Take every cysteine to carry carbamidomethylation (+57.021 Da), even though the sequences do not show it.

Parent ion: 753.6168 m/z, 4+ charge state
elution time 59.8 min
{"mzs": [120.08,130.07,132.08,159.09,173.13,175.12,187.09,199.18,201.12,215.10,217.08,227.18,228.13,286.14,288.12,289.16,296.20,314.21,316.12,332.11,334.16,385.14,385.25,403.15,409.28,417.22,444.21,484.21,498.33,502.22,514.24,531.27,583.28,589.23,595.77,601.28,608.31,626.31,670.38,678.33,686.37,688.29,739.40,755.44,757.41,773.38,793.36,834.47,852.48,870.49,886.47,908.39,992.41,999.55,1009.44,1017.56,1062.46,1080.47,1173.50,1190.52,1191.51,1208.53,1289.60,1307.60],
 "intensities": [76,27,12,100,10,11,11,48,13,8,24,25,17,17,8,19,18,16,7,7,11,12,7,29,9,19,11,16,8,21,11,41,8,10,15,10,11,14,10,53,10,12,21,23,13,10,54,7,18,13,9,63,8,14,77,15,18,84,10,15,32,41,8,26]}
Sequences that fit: {"LLSLAGDSLFWSEADVVQATDDFNQNR": 0.99}
Molecular formula: C132H199N35O46
Precursor mass error: +2.4 ppm
Explained intensity: 81%
Cleavages seen: 18 of 26
Protein: Interleukin-1 receptor-associated kinase-like 2 (IRAK2, O43187)
Protein's organism: Homo sapiens
Observed mass: 3010.438 Da
Stretches of unproven order: L4-A5, G6-D7, W11-V16
Identified fragments: 175.12: y1, 289.16: y2, 417.22: y3, 531.27: y4, 678.33: y5, 793.36: y6, 908.39: y7, 1009.44: y8, 1080.47: y9, 1208.53: y10, 1307.60: y11, 227.18: b2, 314.21: b3, 498.33: b5, 670.38: b7, 757.41: b8, 870.49: b9, 1017.56: b10, 992.41: y8-17, 1062.46: y9-18, 1190.52: y10-18, 1191.51: y10-17, 595.77: y10-18(2+), 1289.60: y11-18, 296.20: b3-18, 409.28: b4-18, 739.40: b8-18, 852.48: b9-18, 999.55: b10-18, 199.18: a2, 173.13: internal LS-28, 201.12: internal LS, 215.10: internal DV, 217.08: internal SE, 228.13: internal VQ, 286.14: internal ADV, 288.12: internal SEA, 316.12: internal EAD, 332.11: internal TDD, 334.16: internal FW, 403.15: internal SEAD, 120.08: F immonium, 159.09: W immonium

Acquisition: Material from Homo sapiens was analysed. Digested with trypsin. Peptide fragmentation: HCD.